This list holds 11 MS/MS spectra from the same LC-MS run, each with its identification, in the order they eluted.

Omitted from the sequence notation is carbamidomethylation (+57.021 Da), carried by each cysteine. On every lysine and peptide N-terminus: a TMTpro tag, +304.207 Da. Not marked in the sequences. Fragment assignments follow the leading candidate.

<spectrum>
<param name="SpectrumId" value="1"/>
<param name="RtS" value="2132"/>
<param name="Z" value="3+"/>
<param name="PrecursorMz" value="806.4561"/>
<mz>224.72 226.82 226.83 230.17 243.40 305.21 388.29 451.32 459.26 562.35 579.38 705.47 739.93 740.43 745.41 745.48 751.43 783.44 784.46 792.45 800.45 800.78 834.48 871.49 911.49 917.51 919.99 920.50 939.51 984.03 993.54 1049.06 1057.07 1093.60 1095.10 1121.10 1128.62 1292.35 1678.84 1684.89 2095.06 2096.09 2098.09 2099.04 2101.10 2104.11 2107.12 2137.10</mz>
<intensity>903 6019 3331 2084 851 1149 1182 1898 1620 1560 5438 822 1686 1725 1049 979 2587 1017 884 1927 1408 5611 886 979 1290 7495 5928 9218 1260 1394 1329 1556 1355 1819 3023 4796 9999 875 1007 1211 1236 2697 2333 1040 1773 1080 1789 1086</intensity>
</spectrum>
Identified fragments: [(451.32, "y1 +K"), (579.38, "y2 +Q"), (751.43, "y4 +GD"), (939.51, "y6 +ST"), (917.51, "b5"), (459.26, "b5^2+"), (739.93, "b7^2+ +KE"), (783.44, "b8^2+ +S"), (919.99, "b11^2+ +TGD"), (984.03, "b12^2+ +Q"), (562.35, "y2-NH3"), (911.49, "b11-NH3^2+"), (800.45, "parent-H2O^3+"), (800.78, "parent-NH3^3+"), (305.21, "whole tag"), (740.43, "b7^2+ M+1"), (920.50, "b11^2+ M+1")]
Best match: IRNNDKESTGDQK
Match probability: 0.99
Other possibilities: none in contention

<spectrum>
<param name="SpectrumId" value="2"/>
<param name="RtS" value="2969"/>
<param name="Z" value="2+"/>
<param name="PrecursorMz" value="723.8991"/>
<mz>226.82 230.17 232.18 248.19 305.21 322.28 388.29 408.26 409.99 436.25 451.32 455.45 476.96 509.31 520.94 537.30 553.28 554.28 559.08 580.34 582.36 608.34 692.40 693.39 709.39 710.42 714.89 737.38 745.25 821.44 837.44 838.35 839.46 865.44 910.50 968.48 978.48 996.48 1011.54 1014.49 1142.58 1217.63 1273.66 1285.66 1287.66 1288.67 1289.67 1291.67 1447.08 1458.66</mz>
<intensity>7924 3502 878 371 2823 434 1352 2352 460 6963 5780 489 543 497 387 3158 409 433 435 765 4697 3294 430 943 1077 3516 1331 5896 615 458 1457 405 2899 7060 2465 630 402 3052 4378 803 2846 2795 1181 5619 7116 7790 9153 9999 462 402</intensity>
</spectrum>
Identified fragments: [(451.32, "y1 +K"), (582.36, "y2 +M"), (710.42, "y3 +Q"), (839.46, "y4 +E"), (910.50, "y5 +A"), (1011.54, "y6 +T"), (436.25, "b1 +M"), (537.30, "b2 +T"), (608.34, "b3 +A"), (737.38, "b4 +E"), (865.44, "b5 +Q"), (996.48, "b6 +M"), (693.39, "y3-NH3"), (821.44, "y4-H2O"), (408.26, "a1"), (509.31, "a2"), (580.34, "a3"), (709.39, "a4"), (837.44, "a5"), (968.48, "a6"), (714.89, "parent-H2O^2+"), (305.21, "whole tag")]
Best match: MTAEQMK
Match probability: 0.99
Other possibilities: none in contention

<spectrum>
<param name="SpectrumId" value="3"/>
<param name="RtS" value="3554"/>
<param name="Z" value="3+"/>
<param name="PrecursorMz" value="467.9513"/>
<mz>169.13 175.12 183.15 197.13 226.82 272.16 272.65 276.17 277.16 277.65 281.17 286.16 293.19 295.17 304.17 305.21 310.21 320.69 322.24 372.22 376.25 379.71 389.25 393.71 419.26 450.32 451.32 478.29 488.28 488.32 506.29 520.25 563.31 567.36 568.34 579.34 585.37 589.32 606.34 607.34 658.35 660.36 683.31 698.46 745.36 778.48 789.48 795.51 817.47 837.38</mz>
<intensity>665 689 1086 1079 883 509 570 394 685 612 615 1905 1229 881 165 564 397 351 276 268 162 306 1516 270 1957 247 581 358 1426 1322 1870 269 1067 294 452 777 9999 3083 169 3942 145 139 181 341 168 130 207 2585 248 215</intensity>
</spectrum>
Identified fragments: [(175.12, "y1 +R"), (276.17, "y2 +T"), (389.25, "y3 +I"), (488.32, "y4 +V"), (585.37, "y5 +P"), (293.19, "y5^2+"), (698.46, "y6 +I"), (795.51, "y7 +P"), (419.26, "b1 +N"), (506.29, "b2 +S"), (607.34, "b3 +T"), (817.47, "b5 +PI"), (372.22, "y3-NH3"), (567.36, "y5-H2O"), (568.34, "y5-NH3"), (778.48, "y7-NH3"), (488.28, "b2-H2O"), (589.32, "b3-H2O"), (478.29, "a2"), (579.34, "a3"), (789.48, "a5"), (169.13, "internal PV-CO"), (197.13, "internal PV"), (310.21, "internal IPV"), (305.21, "whole tag")]
Best match: NSTPIPVITR
Match probability: 0.99
Other possibilities: none in contention

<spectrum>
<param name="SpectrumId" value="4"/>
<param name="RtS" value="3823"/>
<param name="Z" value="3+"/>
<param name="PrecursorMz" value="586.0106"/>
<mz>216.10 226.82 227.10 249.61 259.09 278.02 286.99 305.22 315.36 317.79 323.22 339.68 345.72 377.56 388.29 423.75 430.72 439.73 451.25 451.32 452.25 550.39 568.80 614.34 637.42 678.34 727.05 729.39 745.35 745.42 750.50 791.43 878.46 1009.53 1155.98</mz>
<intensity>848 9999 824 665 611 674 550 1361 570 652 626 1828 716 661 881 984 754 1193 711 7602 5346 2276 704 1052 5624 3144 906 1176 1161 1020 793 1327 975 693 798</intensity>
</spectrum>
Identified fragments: [(451.32, "y1 +K"), (550.39, "y2 +V"), (637.42, "y3 +S"), (750.50, "y4 +I"), (452.25, "b1 +M(+15.99)"), (678.34, "b3 +PE"), (791.43, "b4 +L"), (878.46, "b5 +S"), (614.34, "b3-CH4SO"), (216.10, "internal SQ"), (227.10, "internal PE"), (305.22, "whole tag")]
Best match: M(+15.99)PELSQISVK
Match probability: 0.99
Other possibilities: none in contention

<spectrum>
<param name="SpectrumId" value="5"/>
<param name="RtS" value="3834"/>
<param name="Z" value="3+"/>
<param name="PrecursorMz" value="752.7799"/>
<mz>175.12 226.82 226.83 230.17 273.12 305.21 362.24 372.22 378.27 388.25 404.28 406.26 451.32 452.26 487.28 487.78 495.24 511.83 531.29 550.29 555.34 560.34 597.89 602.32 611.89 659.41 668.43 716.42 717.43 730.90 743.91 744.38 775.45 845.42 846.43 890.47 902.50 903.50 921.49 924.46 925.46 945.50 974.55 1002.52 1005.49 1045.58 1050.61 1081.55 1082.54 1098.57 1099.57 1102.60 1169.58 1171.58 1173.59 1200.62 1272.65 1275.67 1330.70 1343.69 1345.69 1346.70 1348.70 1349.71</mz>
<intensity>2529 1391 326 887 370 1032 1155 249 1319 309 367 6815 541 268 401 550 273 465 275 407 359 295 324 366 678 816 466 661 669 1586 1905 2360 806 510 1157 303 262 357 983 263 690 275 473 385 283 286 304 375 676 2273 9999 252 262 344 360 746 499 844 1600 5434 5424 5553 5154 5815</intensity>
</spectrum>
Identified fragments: [(451.32, "y1 +K"), (921.49, "y5"), (1349.71, "y9"), (404.28, "b1 +V"), (511.83, "b4^2+ +KAD"), (555.34, "b5^2+ +S"), (611.89, "b6^2+ +L"), (668.43, "b7^2+ +L"), (903.50, "b11^2+"), (305.21, "whole tag")]
Best match: VKADSLLPDEEK
Match probability: 0.90
Other possibilities: none in contention

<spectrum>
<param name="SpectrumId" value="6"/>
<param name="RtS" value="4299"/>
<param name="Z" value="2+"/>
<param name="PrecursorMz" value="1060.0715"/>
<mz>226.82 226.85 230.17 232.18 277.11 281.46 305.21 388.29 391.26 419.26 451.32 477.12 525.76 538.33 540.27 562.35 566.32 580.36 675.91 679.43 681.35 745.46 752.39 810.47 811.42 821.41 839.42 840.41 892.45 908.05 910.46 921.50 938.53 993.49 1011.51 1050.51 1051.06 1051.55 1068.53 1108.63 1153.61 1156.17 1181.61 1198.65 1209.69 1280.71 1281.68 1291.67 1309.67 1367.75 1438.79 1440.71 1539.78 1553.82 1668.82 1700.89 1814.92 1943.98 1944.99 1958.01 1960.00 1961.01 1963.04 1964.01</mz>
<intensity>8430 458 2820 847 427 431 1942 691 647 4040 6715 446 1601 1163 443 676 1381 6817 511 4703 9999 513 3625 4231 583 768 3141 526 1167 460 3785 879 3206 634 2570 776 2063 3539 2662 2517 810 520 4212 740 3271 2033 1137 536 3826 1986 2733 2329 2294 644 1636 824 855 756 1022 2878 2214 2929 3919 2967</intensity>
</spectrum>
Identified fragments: [(451.32, "y1 +K"), (580.36, "y2 +E"), (679.43, "y3 +V"), (810.47, "y4 +M"), (938.53, "y5 +Q"), (1108.63, "y7 +GL"), (1209.69, "y8 +T"), (1280.71, "y9 +A"), (1367.75, "y10 +S"), (1438.79, "y11 +A"), (1553.82, "y12 +D"), (1700.89, "y13 +F"), (419.26, "b1 +N"), (566.32, "b2 +F"), (681.35, "b3 +D"), (752.39, "b4 +A"), (839.42, "b5 +S"), (910.46, "b6 +A"), (1011.51, "b7 +T"), (1068.53, "b8 +G"), (1181.61, "b9 +L"), (1309.67, "b10 +Q"), (1440.71, "b11 +M"), (1539.78, "b12 +V"), (1668.82, "b13 +E"), (562.35, "y2-H2O"), (921.50, "y5-NH3"), (821.41, "b5-H2O"), (892.45, "b6-H2O"), (993.49, "b7-H2O"), (1050.51, "b8-H2O"), (1291.67, "b10-H2O"), (391.26, "a1"), (538.33, "a2"), (811.42, "a5"), (1281.68, "a10"), (1051.06, "parent-H2O^2+"), (1051.55, "parent-NH3^2+"), (305.21, "whole tag")]
Best match: NFDASATGLQMVEK
Match probability: 0.99
Other possibilities: none in contention

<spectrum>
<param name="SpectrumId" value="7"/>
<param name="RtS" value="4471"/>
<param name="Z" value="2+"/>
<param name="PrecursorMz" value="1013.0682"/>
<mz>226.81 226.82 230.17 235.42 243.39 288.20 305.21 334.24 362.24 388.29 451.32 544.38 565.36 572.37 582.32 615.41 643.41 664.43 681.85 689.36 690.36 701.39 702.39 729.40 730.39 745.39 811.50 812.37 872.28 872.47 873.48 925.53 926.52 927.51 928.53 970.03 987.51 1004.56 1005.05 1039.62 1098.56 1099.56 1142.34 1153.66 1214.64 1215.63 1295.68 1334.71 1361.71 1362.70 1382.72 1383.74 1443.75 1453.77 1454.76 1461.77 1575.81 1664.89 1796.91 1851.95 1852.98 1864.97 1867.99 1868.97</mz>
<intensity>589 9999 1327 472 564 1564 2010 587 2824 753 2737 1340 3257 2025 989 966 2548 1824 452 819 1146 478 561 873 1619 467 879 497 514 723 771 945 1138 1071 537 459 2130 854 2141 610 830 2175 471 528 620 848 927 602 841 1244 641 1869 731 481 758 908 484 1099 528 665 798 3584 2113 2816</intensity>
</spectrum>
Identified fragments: [(451.32, "y1 +K"), (565.36, "y2 +N"), (664.43, "y3 +V"), (811.50, "y4 +F"), (925.53, "y5 +N"), (1153.66, "y7 +DL"), (1382.72, "y10 +GGD"), (1453.77, "y11 +A"), (362.24, "b1 +G"), (572.37, "b3 +PL"), (643.41, "b4 +A"), (872.47, "b7 +GGD"), (987.51, "b8 +D"), (1214.64, "b10 +LN"), (1361.71, "b11 +F"), (1443.75, "b12-NH3"), (334.24, "a1"), (544.38, "a3"), (615.41, "a4"), (1004.56, "parent-NH3^2+"), (305.21, "whole tag"), (873.48, "b7 M+1"), (1362.70, "b11 M+1"), (1454.76, "y11 M+1")]
Best match: GPLAGGDDLNFVNK
Match probability: 0.99
Other possibilities: none in contention

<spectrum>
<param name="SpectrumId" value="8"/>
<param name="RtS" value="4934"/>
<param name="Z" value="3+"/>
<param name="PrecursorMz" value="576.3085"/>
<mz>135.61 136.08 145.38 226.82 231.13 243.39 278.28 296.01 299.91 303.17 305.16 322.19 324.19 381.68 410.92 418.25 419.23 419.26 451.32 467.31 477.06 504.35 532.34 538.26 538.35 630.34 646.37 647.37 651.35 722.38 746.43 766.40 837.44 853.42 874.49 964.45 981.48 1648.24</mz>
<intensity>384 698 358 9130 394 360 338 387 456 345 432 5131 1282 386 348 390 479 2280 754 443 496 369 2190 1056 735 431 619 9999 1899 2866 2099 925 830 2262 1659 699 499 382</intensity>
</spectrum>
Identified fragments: [(322.19, "y2 +FR"), (538.26, "y4 +TD"), (651.35, "y5 +L"), (722.38, "y6 +A"), (853.42, "y7 +M"), (981.48, "y8 +Q"), (419.26, "b1 +N"), (532.34, "b2 +I"), (647.37, "b3 +D"), (746.43, "b4 +V"), (874.49, "b5 +Q"), (305.16, "y2-NH3"), (964.45, "y8-NH3"), (630.34, "b3-NH3")]
Best match: NIDVQMALTDFR
Match probability: 0.99
Other possibilities: none in contention

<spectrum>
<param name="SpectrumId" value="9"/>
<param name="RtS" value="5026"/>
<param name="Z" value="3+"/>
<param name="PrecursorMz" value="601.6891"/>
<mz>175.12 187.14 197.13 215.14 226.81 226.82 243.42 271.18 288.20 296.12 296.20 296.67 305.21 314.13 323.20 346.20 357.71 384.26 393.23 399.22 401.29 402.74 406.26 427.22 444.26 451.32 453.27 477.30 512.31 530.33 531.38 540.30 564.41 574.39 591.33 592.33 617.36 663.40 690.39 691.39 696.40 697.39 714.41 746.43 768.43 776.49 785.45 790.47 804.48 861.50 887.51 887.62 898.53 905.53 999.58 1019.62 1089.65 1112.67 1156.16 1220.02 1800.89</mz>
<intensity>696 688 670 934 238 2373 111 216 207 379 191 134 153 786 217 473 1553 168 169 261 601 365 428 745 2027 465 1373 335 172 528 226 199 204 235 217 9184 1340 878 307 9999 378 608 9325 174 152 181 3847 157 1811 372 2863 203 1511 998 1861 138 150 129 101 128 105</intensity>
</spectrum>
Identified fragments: [(175.12, "y1 +R"), (288.20, "y2 +L"), (401.29, "y3 +I"), (530.33, "y4 +E"), (617.36, "y5 +S"), (714.41, "y6 +P"), (357.71, "y6^2+"), (785.45, "y7 +A"), (393.23, "y7^2+"), (898.53, "y8 +L"), (999.58, "y9 +T"), (1112.67, "y10 +I"), (406.26, "b1 +T"), (477.30, "b2 +A"), (592.33, "b3 +D"), (691.39, "b4 +V"), (804.48, "b5 +I"), (905.53, "b6 +T"), (1089.65, "b8 +LA"), (271.18, "y2-NH3"), (384.26, "y3-NH3"), (696.40, "y6-H2O"), (697.39, "y6-NH3"), (768.43, "y7-NH3"), (690.39, "y13-H2O^2+"), (887.51, "b6-H2O"), (663.40, "a4"), (776.49, "a5"), (187.14, "internal IT-CO"), (197.13, "internal IT-H2O"), (215.14, "internal IT"), (296.12, "internal PSE-H2O"), (314.13, "internal PSE"), (399.22, "internal ADVI"), (427.22, "internal PSEI"), (540.30, "internal PSEIL"), (305.21, "whole tag")]
Best match: TADVITLAPSEILR
Match probability: 0.99
Other possibilities: none in contention

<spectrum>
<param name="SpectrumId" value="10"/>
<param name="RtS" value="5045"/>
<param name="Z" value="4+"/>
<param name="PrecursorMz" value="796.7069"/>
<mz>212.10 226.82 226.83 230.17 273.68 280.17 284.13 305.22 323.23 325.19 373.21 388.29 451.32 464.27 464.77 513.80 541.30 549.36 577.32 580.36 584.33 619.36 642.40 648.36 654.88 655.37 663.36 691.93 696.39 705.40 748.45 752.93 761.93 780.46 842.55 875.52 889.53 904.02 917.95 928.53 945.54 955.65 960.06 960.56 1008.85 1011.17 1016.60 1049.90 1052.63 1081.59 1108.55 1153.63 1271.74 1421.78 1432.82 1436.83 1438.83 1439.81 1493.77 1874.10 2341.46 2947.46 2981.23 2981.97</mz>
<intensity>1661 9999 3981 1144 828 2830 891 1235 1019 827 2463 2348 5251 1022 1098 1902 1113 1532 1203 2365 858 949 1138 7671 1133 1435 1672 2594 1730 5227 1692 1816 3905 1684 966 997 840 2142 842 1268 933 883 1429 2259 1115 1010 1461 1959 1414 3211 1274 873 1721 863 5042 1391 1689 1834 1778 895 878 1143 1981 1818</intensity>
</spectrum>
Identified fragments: [(451.32, "y1 +K"), (580.36, "y2 +E"), (1081.59, "y7"), (541.30, "y7^2+"), (577.32, "b4"), (648.36, "b5 +A"), (945.54, "b8 +PLS"), (960.06, "b14^2+"), (1016.60, "b15^2+ +L"), (780.46, "y4-H2O"), (284.13, "internal PGE"), (663.36, "internal DDK"), (305.22, "whole tag"), (960.56, "b14^2+ M+1")]
Best match: ASGGAPLSVVDDKILAPGEAFEK
Match probability: 0.90
Other possibilities: none in contention

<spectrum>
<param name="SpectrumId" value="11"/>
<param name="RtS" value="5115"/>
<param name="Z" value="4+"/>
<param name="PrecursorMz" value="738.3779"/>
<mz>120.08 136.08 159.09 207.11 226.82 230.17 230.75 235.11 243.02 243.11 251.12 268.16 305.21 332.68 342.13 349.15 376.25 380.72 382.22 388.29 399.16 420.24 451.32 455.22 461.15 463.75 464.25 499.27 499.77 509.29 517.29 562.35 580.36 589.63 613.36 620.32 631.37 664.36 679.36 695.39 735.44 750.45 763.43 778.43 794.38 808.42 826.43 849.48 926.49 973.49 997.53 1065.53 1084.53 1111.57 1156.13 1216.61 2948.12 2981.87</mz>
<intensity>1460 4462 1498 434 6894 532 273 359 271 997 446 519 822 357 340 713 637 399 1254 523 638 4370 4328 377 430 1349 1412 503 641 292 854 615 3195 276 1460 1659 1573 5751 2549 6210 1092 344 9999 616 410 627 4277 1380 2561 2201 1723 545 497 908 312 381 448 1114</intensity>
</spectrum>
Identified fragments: [(679.36, "y5"), (794.38, "y6 +D"), (1065.53, "y9 +ASL"), (376.25, "b1 +A"), (631.37, "b4 +PAS"), (778.43, "b5 +F"), (849.48, "b6 +A"), (613.36, "b4-H2O"), (750.45, "a5"), (120.08, "immonium F"), (136.08, "immonium Y"), (305.21, "whole tag")]
Best match: APASFAPAVVSPEDNGAASLDPLYMR
Match probability: 0.90
Other possibilities: none in contention

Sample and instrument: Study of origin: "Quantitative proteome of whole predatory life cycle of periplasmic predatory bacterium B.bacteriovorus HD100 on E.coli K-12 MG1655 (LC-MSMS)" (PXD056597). Organism of origin: Bdellovibrio bacteriovorus HD100. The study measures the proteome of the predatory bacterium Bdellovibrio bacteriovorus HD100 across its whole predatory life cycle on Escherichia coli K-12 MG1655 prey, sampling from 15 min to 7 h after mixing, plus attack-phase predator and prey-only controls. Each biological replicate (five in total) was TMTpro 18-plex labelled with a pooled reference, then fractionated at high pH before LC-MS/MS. Conditions of this sample: strain: HD100 and K-12 MG1655; material: cell pellet; genotype: wild type; medium: Ca/HEPES buffer. enzyme=trypsin. Measurements were performed with Orbitrap Fusion Lumos as the instrument.